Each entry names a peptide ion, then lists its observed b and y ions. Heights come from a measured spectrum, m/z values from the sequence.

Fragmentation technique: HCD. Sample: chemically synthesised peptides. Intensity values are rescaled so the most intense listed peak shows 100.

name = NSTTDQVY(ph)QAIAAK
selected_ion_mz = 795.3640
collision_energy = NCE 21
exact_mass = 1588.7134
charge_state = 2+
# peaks
147.113, 15% "y1"
202.082, 21% "b2"
218.150, 22% "y2"
289.187, 83% "y3"
303.130, 5% "b3"
402.271, 14% "y4"
404.178, 5% "b4"
473.308, 12% "y5"
519.205, 29% "b5"
593.779, 5% "y10++"
601.367, 15% "y6"
644.303, 30% "y11++"
647.263, 4% "b6"
694.826, 100% "y12++"
738.343, 43% "y13++"
746.332, 28% "b7"
844.396, 69% "y7"
943.465, 40% "y8"
989.361, 5% "b8"
1071.523, 22% "y9"
1117.420, 5% "b9"
1186.550, 60% "y10"
1188.457, 11% "b10"
1287.598, 49% "y11"
1301.541, 39% "b11"
1372.578, 15% "b12"
1388.646, 13% "y12"
1443.615, 5% "b13"
//

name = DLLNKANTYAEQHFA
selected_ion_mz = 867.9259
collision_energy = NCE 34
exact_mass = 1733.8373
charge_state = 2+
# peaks
229.118, 100% "b2"
237.123, 15% "y2"
342.202, 30% "b3"
374.182, 78% "y3"
435.738, 2% "b8++"
456.245, 10% "b4"
502.241, 13% "y4"
552.788, 3% "b10++"
584.340, 5% "b5"
617.309, 3% "b11++"
631.283, 14% "y5"
640.307, 7% "y11++"
655.377, 26% "b6"
697.328, 8% "y12++"
702.321, 20% "y6"
749.868, 8% "b13++"
753.870, 4% "y13++"
769.420, 6% "b7"
810.412, 2% "y14++"
823.402, 4% "b14++"
865.384, 13% "y7"
870.468, 6% "b8"
966.432, 9% "y8"
1033.531, 4% "b9"
1080.474, 18% "y9"
1104.568, 4% "b10"
1151.512, 26% "y10"
1233.611, 7% "b11"
1279.607, 10% "y11"
1361.670, 9% "b12"
1393.650, 6% "y12"
//

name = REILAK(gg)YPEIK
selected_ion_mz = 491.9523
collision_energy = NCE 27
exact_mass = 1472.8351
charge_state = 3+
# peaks
147.113, 12% "y1"
243.650, 5% "y4++"
260.197, 29% "y2"
286.151, 4% "b2"
325.181, 6% "y5++"
389.239, 5% "y3"
399.235, 30% "b3"
413.251, 13% "b6++"
446.250, 14% "y6++"
481.769, 13% "y7++"
486.292, 100% "y4"
494.782, 8% "b7++"
512.319, 45% "b4"
538.311, 2% "y8++"
543.309, 2% "b8++"
583.356, 54% "b5"
607.830, 11% "b9++"
649.356, 72% "y5"
664.372, 5% "b10++"
825.494, 15% "b6"
891.493, 13% "y6"
962.531, 12% "y7"
988.557, 6% "b7"
//

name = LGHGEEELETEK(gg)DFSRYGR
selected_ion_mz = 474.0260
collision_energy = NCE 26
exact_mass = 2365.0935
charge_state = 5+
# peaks
171.113, 1% "b2"
175.119, 2% "y1"
247.622, 6% "b5++"
308.172, 6% "b3"
312.143, 11% "b6++"
319.672, 5% "y5++"
365.193, 2% "b4"
376.664, 23% "b7++"
381.528, 7% "y8+++"
393.206, 43% "y6++"
395.204, 3% "y3"
424.542, 4% "y9+++"
433.206, 11% "b8++"
450.720, 69% "y7++"
458.225, 41% "y10+++"
489.563, 5% "b12+++"
494.236, 13% "b5"
497.727, 7% "b9++"
501.239, 14% "y11+++"
538.934, 27% "y12+++"
548.251, 3% "b10++"
571.789, 65% "y8++"
623.278, 23% "b6"
636.310, 43% "y9++"
686.834, 100% "y10++"
751.355, 48% "y11++"
752.321, 67% "b7"
807.897, 6% "y12++"
865.405, 14% "b8"
994.448, 6% "b9"
//

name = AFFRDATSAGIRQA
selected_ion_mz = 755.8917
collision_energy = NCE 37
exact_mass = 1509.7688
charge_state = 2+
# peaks
218.114, 5% "y2"
219.113, 34% "b2"
374.215, 12% "y3"
522.282, 15% "b4"
544.320, 11% "y5"
615.357, 13% "y6"
637.309, 25% "b5"
646.839, 18% "y12++"
647.339, 56% "b12++"
702.389, 30% "y7"
720.373, 100% "y13++"
803.437, 30% "y8"
809.394, 7% "b7"
874.474, 52% "y9"
896.426, 7% "b8"
967.463, 14% "b9"
989.501, 58% "y10"
1024.485, 52% "b10"
1137.569, 13% "b11"
//

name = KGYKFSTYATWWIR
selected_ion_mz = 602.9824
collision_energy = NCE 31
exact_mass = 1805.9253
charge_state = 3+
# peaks
175.119, 32% "y1"
186.124, 2% "b2"
288.203, 25% "y2"
330.684, 15% "y4++"
349.187, 12% "b3"
356.195, 2% "b6++"
381.208, 10% "y5++"
406.719, 5% "b7++"
474.282, 100% "y3"
477.282, 12% "b4"
488.250, 8% "b8++"
498.259, 2% "y7++"
523.769, 5% "b9++"
574.293, 5% "b10++"
624.350, 5% "b5"
660.362, 88% "y4"
711.382, 5% "b6"
729.880, 5% "y11++"
761.409, 98% "y5"
811.412, 2% "y12++"
812.430, 12% "b7"
832.446, 77% "y6"
839.922, 10% "y13++"
975.493, 10% "b8"
995.510, 22% "y7"
1046.531, 10% "b9"
1096.557, 5% "y8"
1147.578, 8% "b10"
1183.589, 5% "y9"
1330.658, 5% "y10"
//

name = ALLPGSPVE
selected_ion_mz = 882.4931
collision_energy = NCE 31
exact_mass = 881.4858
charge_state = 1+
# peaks
185.128, 8% "b2"
247.129, 3% "y2"
298.213, 4% "b3"
344.182, 49% "y3"
431.214, 14% "y4"
539.319, 7% "b6"
585.288, 100% "y6"
698.372, 13% "y7"
//